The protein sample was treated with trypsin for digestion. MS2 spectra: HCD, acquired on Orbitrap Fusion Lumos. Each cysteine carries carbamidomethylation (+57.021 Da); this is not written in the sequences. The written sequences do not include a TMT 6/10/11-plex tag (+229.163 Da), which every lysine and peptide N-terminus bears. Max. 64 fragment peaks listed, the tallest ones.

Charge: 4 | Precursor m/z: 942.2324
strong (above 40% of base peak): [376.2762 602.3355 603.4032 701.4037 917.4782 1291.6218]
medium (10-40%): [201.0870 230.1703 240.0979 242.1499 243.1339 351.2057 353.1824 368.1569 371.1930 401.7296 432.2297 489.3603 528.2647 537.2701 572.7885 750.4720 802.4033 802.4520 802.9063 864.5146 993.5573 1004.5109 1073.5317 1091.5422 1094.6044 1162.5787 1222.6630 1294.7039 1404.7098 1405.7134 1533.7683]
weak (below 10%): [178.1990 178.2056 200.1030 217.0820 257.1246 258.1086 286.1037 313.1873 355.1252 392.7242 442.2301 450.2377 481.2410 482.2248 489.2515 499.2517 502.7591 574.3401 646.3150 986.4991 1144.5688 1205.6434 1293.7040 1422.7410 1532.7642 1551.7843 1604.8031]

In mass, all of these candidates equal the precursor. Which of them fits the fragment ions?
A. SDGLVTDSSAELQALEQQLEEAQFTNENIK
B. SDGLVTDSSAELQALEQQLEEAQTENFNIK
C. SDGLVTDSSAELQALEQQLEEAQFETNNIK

Option B, SDGLVTDSSAELQALEQQLEEAQTENFNIK. Matches (b and y ions) = 20 for A, 23 for B and 20 for C.

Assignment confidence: confident
Peak labels: internal-QA at 200.1030 | internal-AE at 201.0870 | internal-TD at 217.0820 | whole tag at 230.1703 | internal-EQ-H2O at 240.0979 | internal-LQ at 242.1499 | internal-EL at 243.1339 | internal-QQ at 257.1246 | internal-EQ at 258.1086 | internal-LQA at 313.1873 | internal-ELQ-H2O at 353.1824 | internal-ELQ at 371.1930 | y1 at 376.2762 | b2 at 432.2297 | internal-AELQ at 442.2301 | b3 at 489.2515 | y2 at 489.3603 | internal-LEQQ at 499.2517 | a4 at 574.3401 | b4 at 602.3355 | y3 at 603.4032 | b5 at 701.4037 | y4 at 750.4720 | b6 at 802.4520 | y5 at 864.5146 | b7 at 917.4782 | b8-H2O at 986.4991 | y6 at 993.5573 | b8 at 1004.5109 | b9-H2O at 1073.5317 | b9 at 1091.5422 | y7 at 1094.6044 | b10-H2O at 1144.5688 | b10 at 1162.5787 | y8-NH3 at 1205.6434 | y8 at 1222.6630 | b11 at 1291.6218 | y9 at 1293.7040 | y9+i at 1294.7039 | b12 at 1404.7098 | y10-NH3 at 1405.7134 | y10 at 1422.7410 | b13 at 1532.7642 | y11-H2O at 1533.7683 | y11 at 1551.7843